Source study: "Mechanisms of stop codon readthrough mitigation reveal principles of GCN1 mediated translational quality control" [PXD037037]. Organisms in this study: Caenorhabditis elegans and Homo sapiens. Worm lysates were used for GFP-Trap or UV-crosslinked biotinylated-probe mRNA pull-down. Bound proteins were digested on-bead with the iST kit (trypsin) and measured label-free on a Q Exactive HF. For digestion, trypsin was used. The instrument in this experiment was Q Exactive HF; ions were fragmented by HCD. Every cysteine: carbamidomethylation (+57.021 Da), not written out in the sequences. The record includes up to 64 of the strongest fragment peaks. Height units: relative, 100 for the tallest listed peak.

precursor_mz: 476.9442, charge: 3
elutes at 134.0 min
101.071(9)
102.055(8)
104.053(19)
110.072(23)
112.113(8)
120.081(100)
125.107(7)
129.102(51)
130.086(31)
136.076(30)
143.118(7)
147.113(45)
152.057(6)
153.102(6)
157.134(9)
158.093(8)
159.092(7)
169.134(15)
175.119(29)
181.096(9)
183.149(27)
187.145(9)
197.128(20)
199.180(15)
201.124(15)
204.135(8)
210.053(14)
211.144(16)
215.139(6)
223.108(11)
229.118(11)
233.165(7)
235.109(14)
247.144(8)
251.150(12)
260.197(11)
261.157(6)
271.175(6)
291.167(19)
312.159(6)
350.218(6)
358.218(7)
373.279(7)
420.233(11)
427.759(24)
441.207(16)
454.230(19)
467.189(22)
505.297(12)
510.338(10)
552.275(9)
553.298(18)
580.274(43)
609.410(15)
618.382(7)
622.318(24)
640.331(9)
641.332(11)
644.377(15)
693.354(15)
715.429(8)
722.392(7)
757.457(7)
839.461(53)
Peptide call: IPTTIGMPLTISGK, 99%
Modified residues: none
Formula: C64H113N15O19S
Precursor error: +3.5 ppm
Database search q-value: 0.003
Precursor neutral mass: 1427.811 Da
Residues the ladder does not order: I1-P2, T3-M7, T10-I11
Matched peaks: 147.113 -> y(1), 204.135 -> y(2), 291.167 -> y(3), 505.297 -> y(5), 618.382 -> y(6), 715.429 -> y(7), 358.218 -> y(7) 2+, 211.144 -> b(2), 129.102 -> y(1)-H2O, 130.086 -> y(1)-NH3, 183.149 -> a(2), 104.053 -> M immonium